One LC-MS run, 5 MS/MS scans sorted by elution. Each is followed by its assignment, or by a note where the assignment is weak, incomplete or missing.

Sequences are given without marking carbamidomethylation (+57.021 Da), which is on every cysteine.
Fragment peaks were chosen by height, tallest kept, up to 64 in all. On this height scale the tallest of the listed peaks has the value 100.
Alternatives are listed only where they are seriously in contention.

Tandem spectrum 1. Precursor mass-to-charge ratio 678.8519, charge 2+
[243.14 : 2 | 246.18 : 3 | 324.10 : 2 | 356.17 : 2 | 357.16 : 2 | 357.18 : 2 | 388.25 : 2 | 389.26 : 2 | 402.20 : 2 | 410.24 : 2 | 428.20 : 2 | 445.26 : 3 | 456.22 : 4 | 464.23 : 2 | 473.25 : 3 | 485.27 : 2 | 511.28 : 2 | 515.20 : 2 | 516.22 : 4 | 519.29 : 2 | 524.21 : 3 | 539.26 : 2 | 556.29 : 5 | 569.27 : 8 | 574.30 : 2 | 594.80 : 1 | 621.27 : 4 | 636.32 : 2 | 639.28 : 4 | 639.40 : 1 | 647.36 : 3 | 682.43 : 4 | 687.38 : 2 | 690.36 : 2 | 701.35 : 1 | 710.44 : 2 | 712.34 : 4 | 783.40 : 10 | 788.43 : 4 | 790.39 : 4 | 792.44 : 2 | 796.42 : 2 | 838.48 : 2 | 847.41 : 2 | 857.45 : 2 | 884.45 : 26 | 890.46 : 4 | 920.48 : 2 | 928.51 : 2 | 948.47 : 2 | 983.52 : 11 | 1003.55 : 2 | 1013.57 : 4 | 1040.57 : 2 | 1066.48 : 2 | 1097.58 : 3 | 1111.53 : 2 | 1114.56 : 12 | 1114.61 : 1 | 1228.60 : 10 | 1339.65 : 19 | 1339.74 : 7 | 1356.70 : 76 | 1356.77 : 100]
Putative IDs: {"KNMVTLTCYVK": "99%"}
Labelled peaks: {"b2": 243.14, "y2": 246.18, "b3-H2O": 356.17, "b3-NH3": 357.16, "a4": 445.26, "b4-NH3": 456.22, "b4": 473.25, "internal TCYV": 524.21, "b5-H2O": 556.29, "y4": 569.27, "b5": 574.30, "b6": 687.38, "y6": 783.40, "b7": 788.43, "y7": 884.45, "b8": 948.47, "y8": 983.52, "b9": 1111.53, "y9": 1114.56, "y10": 1228.60, "precursor": 1356.70}
Probable second peptide in the scan: RAVLQAAQMAGLK (2+, m/z 678.89): y4 388.25, y5 519.29, b8 838.48, b11 1097.58

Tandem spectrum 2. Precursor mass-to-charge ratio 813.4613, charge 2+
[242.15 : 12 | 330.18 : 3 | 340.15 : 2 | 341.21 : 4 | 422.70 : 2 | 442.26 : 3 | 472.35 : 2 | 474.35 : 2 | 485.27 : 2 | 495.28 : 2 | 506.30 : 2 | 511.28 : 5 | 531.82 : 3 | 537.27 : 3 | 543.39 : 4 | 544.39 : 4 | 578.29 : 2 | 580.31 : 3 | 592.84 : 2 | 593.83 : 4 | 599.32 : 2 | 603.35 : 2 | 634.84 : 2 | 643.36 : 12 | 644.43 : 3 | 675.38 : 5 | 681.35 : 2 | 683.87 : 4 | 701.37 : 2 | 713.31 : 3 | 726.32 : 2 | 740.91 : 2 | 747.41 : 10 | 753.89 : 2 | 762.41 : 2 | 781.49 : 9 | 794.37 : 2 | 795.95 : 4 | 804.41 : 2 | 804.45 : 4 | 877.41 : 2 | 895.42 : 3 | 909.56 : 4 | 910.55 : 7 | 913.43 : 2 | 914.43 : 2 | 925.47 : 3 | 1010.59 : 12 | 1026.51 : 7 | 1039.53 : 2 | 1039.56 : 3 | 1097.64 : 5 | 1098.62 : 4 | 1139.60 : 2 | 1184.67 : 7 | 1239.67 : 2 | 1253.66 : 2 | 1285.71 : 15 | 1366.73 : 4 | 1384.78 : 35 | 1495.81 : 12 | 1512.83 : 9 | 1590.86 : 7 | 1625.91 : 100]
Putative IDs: {"LQVTSSTGAHTAVLIK": "99%"}
Labelled peaks: {"b2": 242.15, "b3": 341.21, "b4": 442.26, "y4": 472.35, "b5-H2O": 511.28, "y5": 543.39, "y12++": 592.84, "y13-NH3++": 634.84, "y13++": 643.36, "y6": 644.43, "b14++": 683.87, "y7": 781.49, "precursor-H2O++": 804.45, "y9": 909.56, "y10": 1010.59, "y11": 1097.64, "y12": 1184.67, "b13": 1253.66, "y13": 1285.71, "b14": 1366.73, "y14": 1384.78, "y15-NH3": 1495.81, "y15": 1512.83, "precursor": 1625.91}

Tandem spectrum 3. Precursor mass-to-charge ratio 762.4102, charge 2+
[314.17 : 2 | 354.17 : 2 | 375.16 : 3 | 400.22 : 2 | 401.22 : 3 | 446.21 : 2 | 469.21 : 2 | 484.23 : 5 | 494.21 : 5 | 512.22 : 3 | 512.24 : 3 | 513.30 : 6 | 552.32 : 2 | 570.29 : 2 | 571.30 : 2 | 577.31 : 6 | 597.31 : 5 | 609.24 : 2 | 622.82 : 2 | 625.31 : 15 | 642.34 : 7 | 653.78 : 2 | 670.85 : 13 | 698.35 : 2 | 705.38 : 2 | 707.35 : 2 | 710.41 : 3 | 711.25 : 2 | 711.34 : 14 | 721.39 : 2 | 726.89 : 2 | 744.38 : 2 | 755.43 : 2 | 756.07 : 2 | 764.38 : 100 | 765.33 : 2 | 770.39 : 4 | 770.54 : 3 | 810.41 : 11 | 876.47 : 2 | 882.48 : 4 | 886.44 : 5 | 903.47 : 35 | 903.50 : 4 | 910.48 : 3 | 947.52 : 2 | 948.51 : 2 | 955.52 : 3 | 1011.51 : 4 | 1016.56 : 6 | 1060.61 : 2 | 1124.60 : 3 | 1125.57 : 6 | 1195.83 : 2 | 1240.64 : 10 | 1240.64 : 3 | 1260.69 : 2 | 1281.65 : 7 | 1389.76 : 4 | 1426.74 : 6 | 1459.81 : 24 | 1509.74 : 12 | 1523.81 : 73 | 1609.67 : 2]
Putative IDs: {"AKAELELAQYM[Oxidation]LK": "90%"}
Labelled peaks: {"b4": 400.22, "b5": 513.30, "y4": 570.29, "b6-NH3": 625.31, "b6": 642.34, "y5": 698.35, "y12++": 726.89, "b7": 755.43, "y7": 882.48, "y8-CH4SO": 947.52, "y8-CH4SO iso1": 948.51, "y8": 1011.51, "y9": 1124.60, "precursor": 1523.81}

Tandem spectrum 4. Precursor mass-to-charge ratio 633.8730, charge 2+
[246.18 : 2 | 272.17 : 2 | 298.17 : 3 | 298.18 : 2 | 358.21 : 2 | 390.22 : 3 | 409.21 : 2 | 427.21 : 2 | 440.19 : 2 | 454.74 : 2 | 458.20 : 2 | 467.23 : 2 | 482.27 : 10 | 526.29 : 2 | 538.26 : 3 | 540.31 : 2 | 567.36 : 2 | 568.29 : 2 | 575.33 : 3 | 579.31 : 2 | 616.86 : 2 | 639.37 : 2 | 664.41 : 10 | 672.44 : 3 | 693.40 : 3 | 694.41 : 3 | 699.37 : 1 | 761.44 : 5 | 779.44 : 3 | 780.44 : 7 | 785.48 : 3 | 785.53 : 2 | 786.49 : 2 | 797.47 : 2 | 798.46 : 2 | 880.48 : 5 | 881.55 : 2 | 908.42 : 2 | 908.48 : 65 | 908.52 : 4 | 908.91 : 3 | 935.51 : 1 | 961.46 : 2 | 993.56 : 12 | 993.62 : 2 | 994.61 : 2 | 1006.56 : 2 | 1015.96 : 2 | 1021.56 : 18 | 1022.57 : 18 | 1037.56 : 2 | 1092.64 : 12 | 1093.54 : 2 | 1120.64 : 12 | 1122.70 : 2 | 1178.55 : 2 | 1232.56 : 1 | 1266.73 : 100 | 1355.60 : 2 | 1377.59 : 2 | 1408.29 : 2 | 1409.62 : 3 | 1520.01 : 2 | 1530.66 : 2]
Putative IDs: {"[Gln->pyro-Glu]-QTLRPLSELVK": "99%"}
Labelled peaks: {"y2": 246.18, "a3": 298.18, "b7++": 390.22, "b8++": 454.74, "b4": 482.27, "y5": 575.33, "internal PLSELV": 639.37, "b7-H2O": 761.44, "b7": 779.44, "y7": 785.48, "a8": 880.48, "b8": 908.48, "b9": 1021.56, "b9 iso1": 1022.57, "a10": 1092.64, "b10": 1120.64, "precursor": 1266.73}

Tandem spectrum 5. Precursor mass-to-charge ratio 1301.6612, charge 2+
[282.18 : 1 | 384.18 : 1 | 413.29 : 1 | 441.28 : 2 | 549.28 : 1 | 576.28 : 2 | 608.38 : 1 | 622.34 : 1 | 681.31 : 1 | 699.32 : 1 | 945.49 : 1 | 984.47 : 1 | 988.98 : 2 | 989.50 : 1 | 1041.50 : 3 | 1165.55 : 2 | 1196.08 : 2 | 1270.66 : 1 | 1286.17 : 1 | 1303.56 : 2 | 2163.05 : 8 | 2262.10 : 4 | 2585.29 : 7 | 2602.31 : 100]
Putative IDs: {"LVQVPANTDSFLYLGAEYM[Oxidation]SIVR": "60%"}
Labelled peaks: {"b6": 608.38, "y8": 984.47, "y17-H2O++": 988.98, "y9": 1041.50, "y19": 2163.05, "y20": 2262.10, "precursor": 2602.31}

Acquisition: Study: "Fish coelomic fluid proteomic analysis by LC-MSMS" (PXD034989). enzyme=trypsin. Tandem mass spectra were obtained on timsTOF Pro.